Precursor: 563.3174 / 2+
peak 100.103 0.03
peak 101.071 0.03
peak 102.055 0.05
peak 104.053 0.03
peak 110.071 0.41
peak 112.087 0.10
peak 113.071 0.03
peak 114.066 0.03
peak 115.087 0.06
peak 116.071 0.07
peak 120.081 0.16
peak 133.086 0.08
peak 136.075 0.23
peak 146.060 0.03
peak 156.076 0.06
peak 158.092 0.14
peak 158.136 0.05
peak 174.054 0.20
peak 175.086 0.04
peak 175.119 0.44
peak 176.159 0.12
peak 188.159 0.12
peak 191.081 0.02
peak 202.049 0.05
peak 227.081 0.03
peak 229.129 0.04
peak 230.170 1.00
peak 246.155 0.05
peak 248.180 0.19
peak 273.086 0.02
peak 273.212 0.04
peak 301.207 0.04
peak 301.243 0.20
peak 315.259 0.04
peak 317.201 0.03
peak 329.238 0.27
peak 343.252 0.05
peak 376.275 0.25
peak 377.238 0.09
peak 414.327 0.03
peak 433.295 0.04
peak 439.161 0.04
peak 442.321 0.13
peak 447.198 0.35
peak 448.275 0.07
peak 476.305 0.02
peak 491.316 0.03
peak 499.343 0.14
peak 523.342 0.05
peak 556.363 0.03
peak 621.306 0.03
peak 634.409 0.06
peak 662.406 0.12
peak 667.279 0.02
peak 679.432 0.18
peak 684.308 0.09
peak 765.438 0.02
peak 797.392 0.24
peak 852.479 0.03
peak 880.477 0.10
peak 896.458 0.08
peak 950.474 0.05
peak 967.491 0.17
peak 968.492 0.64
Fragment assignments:
ion	m/z
y1	175.119
y2	246.155
y5	684.308
y6	797.392
b1	329.238
b2	442.321
b3	499.343
b4	662.406
b5	880.477
y1-NH3	158.092
y2-NH3	229.129
y3-NH3	447.198
y5-NH3	667.279
a1	301.243
a2	414.327
a4	634.409
a5	852.479
internal-GYW[+31.9898]	439.161
Imm-R-NH3	112.087
Imm-Y	136.075
cleaved tag	230.170
Best match: [+229.1629]-VIGYW[+31.9898]AR
Conf.: 0.90
PTMs: a TMT 6/10/11-plex tag on the N-terminus and dioxidation on W5 | Bonds covered: 6 of 6 | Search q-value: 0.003 | Protein match: Tudor domain-containing protein (NEMVEDRAFT_v1g248415, A7T0X8) | Taxon: Nematostella vectensis | Measured neutral mass: 1124.620 Da | Order taken from the database: none

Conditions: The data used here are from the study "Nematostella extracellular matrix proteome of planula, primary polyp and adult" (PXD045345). The sample was prepared from Nematostella vectensis. Sample details: material: decellularized mesoglea (extracellular matrix). For digestion, trypsin was used. For these measurements the instrument was Q Exactive.